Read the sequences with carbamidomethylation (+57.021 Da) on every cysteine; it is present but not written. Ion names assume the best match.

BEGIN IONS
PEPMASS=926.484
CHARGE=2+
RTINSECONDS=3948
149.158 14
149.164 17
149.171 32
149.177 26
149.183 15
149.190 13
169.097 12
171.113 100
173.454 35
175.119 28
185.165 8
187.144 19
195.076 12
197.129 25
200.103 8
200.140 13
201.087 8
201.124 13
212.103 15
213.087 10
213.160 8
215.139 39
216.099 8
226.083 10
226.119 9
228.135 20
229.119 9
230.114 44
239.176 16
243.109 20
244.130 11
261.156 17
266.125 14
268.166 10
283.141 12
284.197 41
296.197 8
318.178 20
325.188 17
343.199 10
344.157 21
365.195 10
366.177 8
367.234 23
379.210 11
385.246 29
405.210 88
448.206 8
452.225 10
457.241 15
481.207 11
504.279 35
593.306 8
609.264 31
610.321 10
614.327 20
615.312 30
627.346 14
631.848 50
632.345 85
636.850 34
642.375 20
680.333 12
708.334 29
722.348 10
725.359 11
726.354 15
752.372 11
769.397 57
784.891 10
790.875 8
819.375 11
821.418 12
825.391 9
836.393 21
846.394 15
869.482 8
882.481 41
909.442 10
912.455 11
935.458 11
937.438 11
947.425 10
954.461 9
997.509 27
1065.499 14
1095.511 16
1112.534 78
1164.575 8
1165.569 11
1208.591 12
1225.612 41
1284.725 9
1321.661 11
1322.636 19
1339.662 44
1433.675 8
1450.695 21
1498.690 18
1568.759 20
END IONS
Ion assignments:
- y2 +NK, 261.156
- y3 +G, 318.178
- y4 +S, 405.210
- y5 +V, 504.279
- y7 +HQ, 769.397
- y8 +L, 882.481
- y9 +D, 997.509
- y10 +D, 1112.534
- y11 +I, 1225.612
- y12 +N, 1339.662
- y14 +TQ, 1568.759
- y14++, 784.891
- b2 +AV, 171.113
- b3 +I, 284.197
- b4 +T, 385.246
- b6 +QN, 627.346
- y2-NH3, 244.130
- y6-H2O, 614.327
- y6-NH3, 615.312
- y7-NH3, 752.372
- y10-NH3, 1095.511
- y11-NH3, 1208.591
- y12-H2O, 1321.661
- y12-NH3, 1322.636
- y13-NH3, 1450.695
- y13-H2O++, 725.359
- b4-H2O, 367.234
- b6-NH3, 610.321
- int. VI-CO, 185.165
- int. IT-CO, 187.144
- int. IT-H2O, 197.129
- int. NI-CO, 200.140
- int. ID-CO, 201.124
- int. TQ-H2O, 212.103
- int. VI, 213.160
- int. IT, 215.139
- int. NI, 228.135
- int. ID, 229.119
- int. TQ, 230.114
- int. QN, 243.109
- int. HQ, 266.125
- int. ITQ-H2O, 325.188
- int. ITQ, 343.199
- int. TQN, 344.157
- int. HQV, 365.195
- int. DLH, 366.177
- int. LHQ, 379.210
- int. HQVS, 452.225
- int. ITQN, 457.241
- int. DDLH, 481.207
Interpretation: AVITQNIDDLHQVSGNK, probability 99%
Modified residues: none; Molecular formula: C78H130N24O28; Share of listed intensity explained: 60%; Backbone bonds with an ion: 13 of 16; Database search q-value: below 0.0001; Observed mass: 1850.953 Da; Order not shown by the fragments: A1-V2, H11-Q12, N16-K17

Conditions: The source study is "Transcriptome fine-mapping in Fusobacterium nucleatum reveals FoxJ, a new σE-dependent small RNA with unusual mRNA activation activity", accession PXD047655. Sampled organism(s): Fusobacterium nucleatum subsp. nucleatum ATCC 23726. Sample details: strain: ATCC 23726; material: cells; genome: NZ_CP028109.1. Protease used: trypsin. Precursors were fragmented using HCD; instrument: Orbitrap Fusion.